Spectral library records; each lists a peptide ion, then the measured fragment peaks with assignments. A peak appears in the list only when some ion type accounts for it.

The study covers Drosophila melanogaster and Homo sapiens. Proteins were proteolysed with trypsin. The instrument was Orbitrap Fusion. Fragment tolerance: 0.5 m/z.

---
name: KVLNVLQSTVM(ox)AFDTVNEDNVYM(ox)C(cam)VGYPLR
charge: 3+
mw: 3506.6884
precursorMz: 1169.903
mass: [385.17, 605.24, 864.37, 386.05, 1174.43, 606.20, 175.07, 667.25, 832.29, 548.16, 1011.36, 554.17, 1164.05, 795.38, 341.13, 964.42, 455.18, 687.24, 704.36, 983.41, 438.12, 639.31]
intensity: [100, 68, 24, 24, 19, 17, 16, 14, 12, 12, 11, 11, 11, 11, 10, 9, 9, 9, 9, 8, 8, 7]
label: ["y3", "y5", "y7", "y3 13C", "y9", "y5 13C", "y1", "b6", "b15++", "y4", "y8", "b5", "p-H2O+++", "b7", "b3", "y16-H2O++", "b4", "y6-NH3", "y6", "b9", "b4-NH3", "a6"]
Match probability: 99%

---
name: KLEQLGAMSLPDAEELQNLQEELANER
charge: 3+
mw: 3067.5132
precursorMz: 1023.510
mass: [1071.49, 489.18, 988.32, 860.29, 418.13, 602.21, 989.31, 731.24, 1072.49, 861.29, 1215.47, 1101.45, 871.33, 304.14, 612.22, 1102.39, 732.17, 603.20, 971.36, 490.15, 175.08, 1216.46, 999.63, 958.41, 1053.48, 1041.07, 740.39, 371.10, 807.03, 242.20, 872.41, 959.42, 672.23, 970.40, 940.32, 854.40, 843.25, 677.91, 842.34]
intensity: [100, 84, 79, 64, 62, 60, 56, 54, 52, 37, 34, 30, 29, 28, 26, 26, 25, 25, 25, 23, 23, 23, 23, 23, 22, 20, 18, 18, 17, 16, 15, 15, 15, 14, 12, 12, 12, 12, 11]
label: ["b10", "y4", "y8", "y7", "y3", "y5", "y8 13C", "y6", "b10 13C", "y7 13C", "y10", "y9", "b8", "y2", "b5", "y9 13C", "y6 13C", "y5 13C", "y8-NH3", "y4 13C", "y1", "y10 13C", "y17++", "b9", "b10-H2O", "b19++", "b7", "b3", "b15++", "b2", "b8 13C", "b9 13C", "y11++", "y8-H2O", "b9-H2O", "b16-H2O++ or b8-NH3", "y7-NH3", "b13++", "y7-H2O"]
Match probability: 99%

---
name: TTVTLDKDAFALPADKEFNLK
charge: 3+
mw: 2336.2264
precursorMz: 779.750
mass: [531.40, 1061.42, 1062.39, 1018.62, 927.32, 1163.43, 587.93, 945.40, 1068.50, 712.54, 761.28, 853.96, 911.58, 964.34, 893.36, 1164.38, 968.49, 147.10, 773.96, 874.35, 1092.44, 650.22, 573.40, 582.25, 389.83, 521.25, 746.29, 894.34]
intensity: [100, 82, 49, 28, 21, 19, 16, 15, 14, 14, 14, 13, 12, 12, 12, 12, 11, 11, 10, 10, 9, 8, 8, 8, 8, 7, 7, 7]
label: ["y9++", "y9", "y9 13C", "y18++", "b9-H2O", "b11", "y10++", "b9", "y19++", "y19+++", "y6-NH3", "y15++", "y16++", "y8", "y7", "b11 13C", "y17++", "y1", "p-H2O+++", "b8", "b10", "y5", "b11-H2O++", "b11++", "y6++", "y4", "y20+++", "y7 13C"]
Match probability: 99%